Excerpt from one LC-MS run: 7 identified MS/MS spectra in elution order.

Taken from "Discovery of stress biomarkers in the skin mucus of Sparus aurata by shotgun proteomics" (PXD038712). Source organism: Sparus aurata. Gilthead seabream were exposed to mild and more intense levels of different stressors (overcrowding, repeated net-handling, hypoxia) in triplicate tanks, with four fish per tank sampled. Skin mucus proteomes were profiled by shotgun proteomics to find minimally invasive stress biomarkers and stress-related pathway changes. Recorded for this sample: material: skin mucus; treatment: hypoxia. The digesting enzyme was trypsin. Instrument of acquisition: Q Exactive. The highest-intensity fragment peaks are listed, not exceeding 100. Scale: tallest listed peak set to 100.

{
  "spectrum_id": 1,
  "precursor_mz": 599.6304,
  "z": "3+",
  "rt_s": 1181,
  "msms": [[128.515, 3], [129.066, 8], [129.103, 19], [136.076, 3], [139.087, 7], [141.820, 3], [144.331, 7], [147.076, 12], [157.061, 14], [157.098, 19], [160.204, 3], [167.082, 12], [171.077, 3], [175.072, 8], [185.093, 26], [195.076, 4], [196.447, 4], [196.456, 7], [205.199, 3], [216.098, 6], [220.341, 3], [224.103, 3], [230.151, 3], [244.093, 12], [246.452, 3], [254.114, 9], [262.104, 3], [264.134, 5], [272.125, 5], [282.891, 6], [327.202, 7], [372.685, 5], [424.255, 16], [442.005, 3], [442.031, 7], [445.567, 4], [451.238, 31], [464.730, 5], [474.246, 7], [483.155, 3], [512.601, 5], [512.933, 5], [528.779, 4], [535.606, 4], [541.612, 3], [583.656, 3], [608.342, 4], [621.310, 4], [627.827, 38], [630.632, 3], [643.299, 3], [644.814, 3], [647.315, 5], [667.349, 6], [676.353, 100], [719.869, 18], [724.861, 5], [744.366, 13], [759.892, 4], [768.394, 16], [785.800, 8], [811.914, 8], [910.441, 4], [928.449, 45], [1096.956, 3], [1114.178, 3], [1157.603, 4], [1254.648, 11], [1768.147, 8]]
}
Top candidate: SSSPSPPTKPSPSEQQR
Assignment confidence: secure
Monoisotopic mass: 1795.8701 Da | Precursor mass error: -0.4 ppm | Intensity explained: 69% | Bonds covered: 10 of 16 | Organism: Sparus aurata
Peak assignments: 147.076 a2, 157.061 b2-H2O, 157.098 int. SP-CO, 167.082 int. SP-H2O, 175.072 b2, 185.093 int. SP, 230.151 int. TK, 244.093 b3-H2O, 254.114 int. SSP-H2O, 262.104 b3, 272.125 int. SSP, 327.202 int. PTK, 372.685 y6^2, 424.255 int. PPTK, 464.730 y8^2, 512.601 y14^3, 512.933 y14^3 iso1, 528.779 y9^2, 541.612 y15^3, 608.342 int. PSPPTK, 627.827 y11^2, 647.315 y5, 667.349 y12-H2O^2, 676.353 y12^2, 719.869 y13^2, 744.366 y6, 759.892 y14-NH3^2, 768.394 y14^2, 811.914 y15^2, 910.441 y8-H2O, 928.449 y8, 1157.603 y10, 1254.648 y11

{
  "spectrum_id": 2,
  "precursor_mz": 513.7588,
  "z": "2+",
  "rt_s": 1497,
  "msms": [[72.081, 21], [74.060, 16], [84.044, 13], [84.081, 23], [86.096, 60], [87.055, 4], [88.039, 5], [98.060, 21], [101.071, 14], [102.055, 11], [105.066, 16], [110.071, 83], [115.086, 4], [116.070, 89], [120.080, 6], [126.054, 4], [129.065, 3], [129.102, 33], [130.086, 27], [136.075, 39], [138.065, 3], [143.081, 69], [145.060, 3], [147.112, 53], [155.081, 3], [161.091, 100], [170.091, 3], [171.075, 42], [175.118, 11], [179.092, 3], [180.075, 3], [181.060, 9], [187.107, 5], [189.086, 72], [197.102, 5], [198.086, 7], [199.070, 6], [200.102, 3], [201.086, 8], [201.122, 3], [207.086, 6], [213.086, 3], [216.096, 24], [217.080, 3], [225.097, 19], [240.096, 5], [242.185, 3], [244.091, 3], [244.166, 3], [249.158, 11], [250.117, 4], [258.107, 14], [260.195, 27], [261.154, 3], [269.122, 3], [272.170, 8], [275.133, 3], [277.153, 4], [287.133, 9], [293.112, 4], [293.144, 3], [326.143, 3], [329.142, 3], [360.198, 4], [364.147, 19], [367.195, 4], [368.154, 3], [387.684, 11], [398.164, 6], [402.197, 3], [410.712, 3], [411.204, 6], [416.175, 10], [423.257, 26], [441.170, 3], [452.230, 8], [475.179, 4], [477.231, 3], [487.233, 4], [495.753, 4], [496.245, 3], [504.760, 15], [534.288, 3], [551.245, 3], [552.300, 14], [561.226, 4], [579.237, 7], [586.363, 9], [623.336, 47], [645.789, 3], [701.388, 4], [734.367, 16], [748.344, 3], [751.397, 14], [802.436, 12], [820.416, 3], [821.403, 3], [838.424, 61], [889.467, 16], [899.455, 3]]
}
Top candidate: STSQAEYLK
Assignment confidence: secure
Monoisotopic mass: 1025.5029 Da | Precursor mass error: +0.1 ppm | Intensity explained: 60% | Bonds covered: 7 of 8 | Organism: Sparus aurata
Peak assignments: 74.060 imm(T), 84.044 imm(E-H2O), 84.081 imm(K-NH3), 86.096 imm(L/I), 101.071 imm(Q), 102.055 imm(E), 129.102 y1-H2O, 130.086 y1-NH3, 136.075 imm(Y), 147.112 y1, 161.091 a2, 171.075 b2-H2O, 189.086 b2, 198.086 int. SQ-H2O, 200.102 int. QA, 201.086 int. AE, 216.096 int. SQ, 242.185 y2-H2O, 249.158 int. YL-CO, 258.107 b3-H2O, 260.195 y2, 269.122 int. SQA-H2O, 277.153 int. YL, 287.133 int. SQA, 293.112 int. EY, 329.142 int. QAE, 364.147 int. AEY, 367.195 y6-H2O^2, 410.712 y7-H2O^2, 411.204 y7-NH3^2, 416.175 int. SQAE, 423.257 y3, 477.231 int. AEYL, 534.288 y4-H2O, 552.300 y4, 623.336 y5, 734.367 y6-NH3, 751.397 y6, 820.416 y7-H2O, 821.403 y7-NH3, 838.424 y7

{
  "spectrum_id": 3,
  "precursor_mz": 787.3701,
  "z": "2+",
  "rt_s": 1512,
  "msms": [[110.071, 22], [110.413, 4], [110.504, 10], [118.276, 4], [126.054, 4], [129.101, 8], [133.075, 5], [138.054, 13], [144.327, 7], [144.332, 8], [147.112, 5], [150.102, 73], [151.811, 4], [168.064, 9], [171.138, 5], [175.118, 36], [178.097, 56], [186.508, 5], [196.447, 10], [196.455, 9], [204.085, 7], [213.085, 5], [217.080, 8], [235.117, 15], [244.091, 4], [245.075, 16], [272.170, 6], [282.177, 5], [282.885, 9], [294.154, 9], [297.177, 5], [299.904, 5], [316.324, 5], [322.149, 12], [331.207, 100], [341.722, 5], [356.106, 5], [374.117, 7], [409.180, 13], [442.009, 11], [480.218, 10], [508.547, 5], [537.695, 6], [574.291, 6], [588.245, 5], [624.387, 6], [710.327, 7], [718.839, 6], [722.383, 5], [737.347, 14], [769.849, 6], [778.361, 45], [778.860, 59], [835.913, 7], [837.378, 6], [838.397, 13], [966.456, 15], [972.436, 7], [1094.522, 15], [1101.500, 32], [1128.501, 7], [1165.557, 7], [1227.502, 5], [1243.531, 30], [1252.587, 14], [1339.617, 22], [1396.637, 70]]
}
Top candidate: HPSSLGGSSQYSGGPR
Assignment confidence: probable
Monoisotopic mass: 1572.7281 Da | Precursor mass error: -1.5 ppm | Intensity explained: 31% | Bonds covered: 7 of 15 | Organism: Sparus aurata
Peak assignments: 110.071 imm(H), 175.118 y1, 235.117 b2, 272.170 y2, 294.154 a3, 322.149 b3, 409.180 b4, 710.327 y15-NH3^2, 718.839 y15^2, 778.361 precursor-H2O^2, 778.860 precursor-NH3^2, 1101.500 b11, 1165.557 y12, 1252.587 y13, 1339.617 y14

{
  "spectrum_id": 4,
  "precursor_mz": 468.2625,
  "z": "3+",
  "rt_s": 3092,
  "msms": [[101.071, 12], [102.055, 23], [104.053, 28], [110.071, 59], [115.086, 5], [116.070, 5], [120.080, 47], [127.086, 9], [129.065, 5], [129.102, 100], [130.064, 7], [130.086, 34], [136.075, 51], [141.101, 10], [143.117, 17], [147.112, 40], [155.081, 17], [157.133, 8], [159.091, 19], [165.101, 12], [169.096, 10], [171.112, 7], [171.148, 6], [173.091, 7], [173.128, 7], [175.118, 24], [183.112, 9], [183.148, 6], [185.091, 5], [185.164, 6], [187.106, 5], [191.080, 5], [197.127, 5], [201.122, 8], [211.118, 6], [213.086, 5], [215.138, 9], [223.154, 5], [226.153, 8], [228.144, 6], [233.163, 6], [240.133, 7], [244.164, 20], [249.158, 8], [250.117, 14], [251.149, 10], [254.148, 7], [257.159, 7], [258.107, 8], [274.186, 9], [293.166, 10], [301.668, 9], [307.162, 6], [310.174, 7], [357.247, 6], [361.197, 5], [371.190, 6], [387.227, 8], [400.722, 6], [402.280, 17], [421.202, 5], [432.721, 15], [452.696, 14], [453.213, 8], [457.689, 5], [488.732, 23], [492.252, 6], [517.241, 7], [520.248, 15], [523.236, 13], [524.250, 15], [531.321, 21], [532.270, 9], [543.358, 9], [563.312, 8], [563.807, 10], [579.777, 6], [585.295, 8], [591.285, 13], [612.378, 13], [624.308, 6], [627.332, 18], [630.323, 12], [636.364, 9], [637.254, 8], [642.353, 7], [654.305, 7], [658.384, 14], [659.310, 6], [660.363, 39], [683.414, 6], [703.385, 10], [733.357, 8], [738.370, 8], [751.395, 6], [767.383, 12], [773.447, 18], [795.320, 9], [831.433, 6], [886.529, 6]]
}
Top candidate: MKQEILEEVRK
Assignment confidence: secure
Monoisotopic mass: 1401.7650 Da | Precursor mass error: +0.5 ppm | Intensity explained: 34% | Bonds covered: 7 of 10 | Organism: Sparus aurata
Peak assignments: 101.071 imm(Q), 102.055 imm(E), 104.053 imm(M), 129.102 y1-H2O, 130.086 y1-NH3, 147.112 y1, 250.117 b4-H2O^2, 257.159 y4-H2O^2, 371.190 int. QEI, 387.227 y6^2, 402.280 y3, 517.241 b4, 531.321 y4, 563.312 y9-H2O^2, 563.807 y9-NH3^2, 630.323 b5, 636.364 y10^2, 642.353 y5-H2O, 660.363 y5, 773.447 y6, 886.529 y7

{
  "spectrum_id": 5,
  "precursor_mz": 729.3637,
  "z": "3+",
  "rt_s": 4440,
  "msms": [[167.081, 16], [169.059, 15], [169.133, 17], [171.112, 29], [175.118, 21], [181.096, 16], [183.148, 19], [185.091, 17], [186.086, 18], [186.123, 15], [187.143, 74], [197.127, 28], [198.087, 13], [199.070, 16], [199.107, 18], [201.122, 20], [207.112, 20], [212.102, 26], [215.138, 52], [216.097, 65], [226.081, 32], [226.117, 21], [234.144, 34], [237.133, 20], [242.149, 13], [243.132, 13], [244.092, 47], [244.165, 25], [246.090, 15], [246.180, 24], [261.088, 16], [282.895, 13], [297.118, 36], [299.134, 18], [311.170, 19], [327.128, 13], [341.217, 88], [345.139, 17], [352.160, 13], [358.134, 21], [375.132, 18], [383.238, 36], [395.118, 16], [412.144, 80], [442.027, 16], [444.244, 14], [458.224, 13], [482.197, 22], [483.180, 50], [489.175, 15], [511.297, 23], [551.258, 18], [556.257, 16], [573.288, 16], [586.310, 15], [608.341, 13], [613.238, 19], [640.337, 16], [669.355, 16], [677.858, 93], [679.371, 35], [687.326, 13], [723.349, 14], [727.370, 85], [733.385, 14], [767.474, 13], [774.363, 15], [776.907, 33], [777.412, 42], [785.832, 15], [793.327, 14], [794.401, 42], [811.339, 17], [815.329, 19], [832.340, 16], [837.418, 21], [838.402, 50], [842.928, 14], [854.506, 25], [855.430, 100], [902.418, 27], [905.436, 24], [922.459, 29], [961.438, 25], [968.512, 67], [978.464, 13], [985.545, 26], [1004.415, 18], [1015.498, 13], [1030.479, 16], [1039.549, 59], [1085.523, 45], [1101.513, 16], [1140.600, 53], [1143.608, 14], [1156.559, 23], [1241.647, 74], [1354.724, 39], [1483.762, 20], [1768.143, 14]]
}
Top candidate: LTNENMELTTAIQSEQHVK
Assignment confidence: secure
Monoisotopic mass: 2185.0685 Da | Precursor mass error: +0.4 ppm | Intensity explained: 41% | Bonds covered: 14 of 18 | Organism: Sparus aurata
Peak assignments: 187.143 a2, 197.127 b2-H2O, 215.138 b2, 246.180 y2, 311.170 b3-H2O, 327.128 int. TNE-H2O, 345.139 int. TNE, 358.134 int. NEN, 375.132 int. ENM, 383.238 y3, 458.224 b4, 482.197 int. SEQH, 489.175 int. NENM, 511.297 y4, 640.337 y5, 669.355 y12-NH3^2, 677.858 y12^2, 723.349 precursor-H2O^3, 727.370 y6, 733.385 y13-H2O^2, 815.329 b7-NH3, 832.340 b7, 837.418 y7-H2O, 838.402 y7-NH3, 855.430 y7, 968.512 y8, 1039.549 y9, 1140.600 y10, 1241.647 y11, 1354.724 y12, 1483.762 y13

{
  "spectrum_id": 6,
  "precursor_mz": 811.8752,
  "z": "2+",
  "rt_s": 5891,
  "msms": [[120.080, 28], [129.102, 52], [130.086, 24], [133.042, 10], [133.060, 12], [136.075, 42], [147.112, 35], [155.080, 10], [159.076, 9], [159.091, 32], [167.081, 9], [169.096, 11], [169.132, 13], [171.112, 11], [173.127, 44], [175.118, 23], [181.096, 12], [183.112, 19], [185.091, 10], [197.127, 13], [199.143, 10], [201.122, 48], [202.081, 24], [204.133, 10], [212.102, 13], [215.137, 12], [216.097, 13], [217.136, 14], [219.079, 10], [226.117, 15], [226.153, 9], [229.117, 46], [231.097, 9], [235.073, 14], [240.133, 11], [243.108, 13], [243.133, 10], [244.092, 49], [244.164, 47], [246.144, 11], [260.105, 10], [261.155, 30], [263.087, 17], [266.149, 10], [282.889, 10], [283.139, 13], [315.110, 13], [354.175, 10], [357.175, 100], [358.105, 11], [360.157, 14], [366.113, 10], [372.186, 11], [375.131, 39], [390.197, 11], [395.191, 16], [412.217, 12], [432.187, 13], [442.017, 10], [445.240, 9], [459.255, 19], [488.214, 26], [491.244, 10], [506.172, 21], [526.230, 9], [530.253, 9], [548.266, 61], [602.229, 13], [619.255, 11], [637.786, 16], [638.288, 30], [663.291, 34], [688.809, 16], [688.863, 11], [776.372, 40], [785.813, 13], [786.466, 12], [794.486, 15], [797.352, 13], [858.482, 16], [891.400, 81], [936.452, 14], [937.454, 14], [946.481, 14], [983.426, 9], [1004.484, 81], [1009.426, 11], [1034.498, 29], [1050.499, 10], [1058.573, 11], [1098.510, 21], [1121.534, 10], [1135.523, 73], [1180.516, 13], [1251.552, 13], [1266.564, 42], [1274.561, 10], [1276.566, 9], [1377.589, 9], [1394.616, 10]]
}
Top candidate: IDQMMLDLDGTENK
Assignment confidence: secure
Monoisotopic mass: 1621.7328 Da | Precursor mass error: +1.9 ppm | Intensity explained: 46% | Bonds covered: 12 of 13 | Organism: Sparus aurata
Peak assignments: 129.102 y1-H2O, 130.086 y1-NH3, 147.112 y1, 201.122 a2, 229.117 b2, 261.155 y2, 357.175 b3, 360.157 int. MLD, 372.186 y3-H2O, 375.131 int. DQM, 390.197 y3, 488.214 b4, 491.244 y4, 506.172 int. DQMM, 530.253 y5-H2O, 548.266 y5, 602.229 b5-NH3, 619.255 b5, 663.291 y6, 688.809 y12-H2O^2, 776.372 y7, 891.400 y8, 1004.484 y9, 1135.523 y10, 1266.564 y11, 1377.589 y12-NH3, 1394.616 y12

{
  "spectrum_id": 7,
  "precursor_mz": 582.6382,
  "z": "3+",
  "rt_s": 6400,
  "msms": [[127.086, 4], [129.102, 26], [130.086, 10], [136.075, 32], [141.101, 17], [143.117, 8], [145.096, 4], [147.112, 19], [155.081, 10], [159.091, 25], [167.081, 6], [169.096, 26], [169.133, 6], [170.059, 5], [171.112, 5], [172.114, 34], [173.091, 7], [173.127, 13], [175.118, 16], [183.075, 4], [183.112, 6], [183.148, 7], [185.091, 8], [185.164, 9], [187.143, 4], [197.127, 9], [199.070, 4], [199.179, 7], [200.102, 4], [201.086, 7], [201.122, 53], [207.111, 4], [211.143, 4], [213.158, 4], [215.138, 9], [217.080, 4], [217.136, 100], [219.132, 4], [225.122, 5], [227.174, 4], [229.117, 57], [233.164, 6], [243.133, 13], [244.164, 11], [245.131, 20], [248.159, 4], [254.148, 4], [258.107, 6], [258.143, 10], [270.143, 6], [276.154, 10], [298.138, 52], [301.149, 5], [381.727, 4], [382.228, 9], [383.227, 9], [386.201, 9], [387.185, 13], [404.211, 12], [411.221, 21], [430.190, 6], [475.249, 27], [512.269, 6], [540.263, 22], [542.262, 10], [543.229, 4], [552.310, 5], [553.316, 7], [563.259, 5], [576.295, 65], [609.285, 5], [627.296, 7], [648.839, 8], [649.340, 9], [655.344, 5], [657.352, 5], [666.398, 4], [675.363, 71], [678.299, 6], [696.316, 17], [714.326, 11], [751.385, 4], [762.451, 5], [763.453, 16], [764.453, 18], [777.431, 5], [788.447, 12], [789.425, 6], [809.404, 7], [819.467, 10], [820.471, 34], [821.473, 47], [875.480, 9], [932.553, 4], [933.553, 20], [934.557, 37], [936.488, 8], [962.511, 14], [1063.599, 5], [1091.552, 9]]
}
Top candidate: MIPAELESSIVTAQEK
Assignment confidence: secure
Monoisotopic mass: 1744.8917 Da | Precursor mass error: +0.6 ppm | Intensity explained: 41% | Bonds covered: 12 of 15 | Organism: Sparus aurata
Peak assignments: 129.102 y1-H2O, 130.086 y1-NH3, 147.112 y1, 217.136 a2, 245.131 b2, 258.143 y2-H2O, 276.154 y2, 298.138 int. PAE, 301.149 int. TAQ, 386.201 y3-H2O, 387.185 y3-NH3, 404.211 y3, 411.221 int. IPAE, 430.190 int. TAQE, 475.249 y4, 540.263 int. PAELE, 542.262 b5, 576.295 y5, 627.296 int. PAELES, 655.344 b6, 657.352 y6-H2O, 675.363 y6, 751.385 y14^2, 788.447 y7, 875.480 y8, 962.511 y9, 1091.552 y10